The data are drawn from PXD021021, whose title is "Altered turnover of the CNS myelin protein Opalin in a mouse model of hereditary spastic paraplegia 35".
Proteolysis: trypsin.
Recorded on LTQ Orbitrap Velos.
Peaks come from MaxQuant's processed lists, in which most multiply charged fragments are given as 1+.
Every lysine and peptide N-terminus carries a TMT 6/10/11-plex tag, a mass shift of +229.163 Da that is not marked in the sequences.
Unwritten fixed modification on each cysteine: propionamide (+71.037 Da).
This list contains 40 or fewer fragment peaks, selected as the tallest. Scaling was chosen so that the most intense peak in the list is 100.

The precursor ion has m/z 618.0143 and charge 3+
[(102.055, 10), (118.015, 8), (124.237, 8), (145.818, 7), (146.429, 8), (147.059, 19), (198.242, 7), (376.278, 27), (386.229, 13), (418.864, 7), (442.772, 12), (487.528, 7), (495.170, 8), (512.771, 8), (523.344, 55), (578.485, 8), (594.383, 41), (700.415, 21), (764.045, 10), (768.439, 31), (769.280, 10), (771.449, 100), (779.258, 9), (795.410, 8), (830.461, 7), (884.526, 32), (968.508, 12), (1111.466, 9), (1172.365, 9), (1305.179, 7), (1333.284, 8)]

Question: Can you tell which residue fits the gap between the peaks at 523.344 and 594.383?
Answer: The two peaks differ by 71.039; this matches alanine (A), residue mass 71.037.

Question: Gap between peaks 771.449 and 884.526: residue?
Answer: For a gap of 113.077, the match is leucine or isoleucine (L/I), with residue mass 113.084.

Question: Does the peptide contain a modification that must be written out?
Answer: Negative.

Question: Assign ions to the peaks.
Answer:
  376.278 y1 +K
  523.344 y2 +F
  594.383 y3 +A
  768.439 y4 +C
  968.508 y6 +AE
  700.415 b4
  771.449 b5 +A
  884.526 b6 +I
  102.055 imm E

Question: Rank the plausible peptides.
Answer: EVIEAIAECAFK 0.99

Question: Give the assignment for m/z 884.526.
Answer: m/z 884.526: b6, the first 6 residues (EVIEAI), charge 1+.